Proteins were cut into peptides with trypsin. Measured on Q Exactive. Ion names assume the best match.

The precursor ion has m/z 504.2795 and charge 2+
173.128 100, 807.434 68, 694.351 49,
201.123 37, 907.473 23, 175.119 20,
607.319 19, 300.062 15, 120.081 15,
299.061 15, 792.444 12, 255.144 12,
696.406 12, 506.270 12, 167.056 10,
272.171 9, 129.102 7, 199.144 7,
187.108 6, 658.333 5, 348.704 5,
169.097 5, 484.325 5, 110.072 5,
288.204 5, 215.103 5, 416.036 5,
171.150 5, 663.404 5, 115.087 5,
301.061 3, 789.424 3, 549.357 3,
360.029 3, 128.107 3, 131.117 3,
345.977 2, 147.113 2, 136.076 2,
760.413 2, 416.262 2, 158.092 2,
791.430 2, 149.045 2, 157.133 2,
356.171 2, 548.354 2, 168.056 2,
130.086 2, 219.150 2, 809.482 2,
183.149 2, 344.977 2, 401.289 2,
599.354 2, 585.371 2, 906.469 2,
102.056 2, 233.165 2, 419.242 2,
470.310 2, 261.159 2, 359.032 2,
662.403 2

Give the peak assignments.
175.119	y1
272.171	y2
419.242	y3
506.270	y4
607.319	y5
694.351	y6
807.434	y7
201.123	b2
158.092	y1-NH3
255.144	y2-NH3
789.424	y7-H2O
173.128	a2
120.081	imm(F)

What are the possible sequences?
1. SILSTSFPR: confident

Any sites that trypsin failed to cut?
Missed cleavages: none.